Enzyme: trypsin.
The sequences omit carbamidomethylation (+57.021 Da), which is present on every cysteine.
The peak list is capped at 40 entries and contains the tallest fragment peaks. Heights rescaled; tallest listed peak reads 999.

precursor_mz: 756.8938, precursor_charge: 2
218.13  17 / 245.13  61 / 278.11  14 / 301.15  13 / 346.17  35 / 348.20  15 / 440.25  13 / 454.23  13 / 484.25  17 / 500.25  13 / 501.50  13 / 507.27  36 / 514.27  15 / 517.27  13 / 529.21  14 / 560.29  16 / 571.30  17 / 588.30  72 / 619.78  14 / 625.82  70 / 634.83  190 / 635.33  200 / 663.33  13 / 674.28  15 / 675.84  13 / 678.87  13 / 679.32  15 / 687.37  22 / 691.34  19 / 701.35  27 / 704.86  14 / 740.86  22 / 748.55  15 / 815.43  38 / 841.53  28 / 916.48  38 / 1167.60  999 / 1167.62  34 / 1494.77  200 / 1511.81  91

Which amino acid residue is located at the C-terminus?
R (arginine).

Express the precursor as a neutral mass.
1511.773 Da, which is the difference m/z − 1.00728 multiplied by 2.

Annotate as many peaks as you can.
b2 at 245.13 | b3 at 346.17 | b5 at 500.25 | y9²⁺ at 507.27 | y4 at 517.27 | y5 at 588.30 | y12-H2O²⁺ at 625.82 | y12²⁺ at 634.83 | y12²⁺ M+1 at 635.33 | y6 at 687.37 | y13-H2O²⁺ at 691.34 | y7 at 815.43 | y8 at 916.48 | y11 at 1167.62

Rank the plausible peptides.
* IMTPGPTQVAENVR, 0.99

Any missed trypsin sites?
It has none.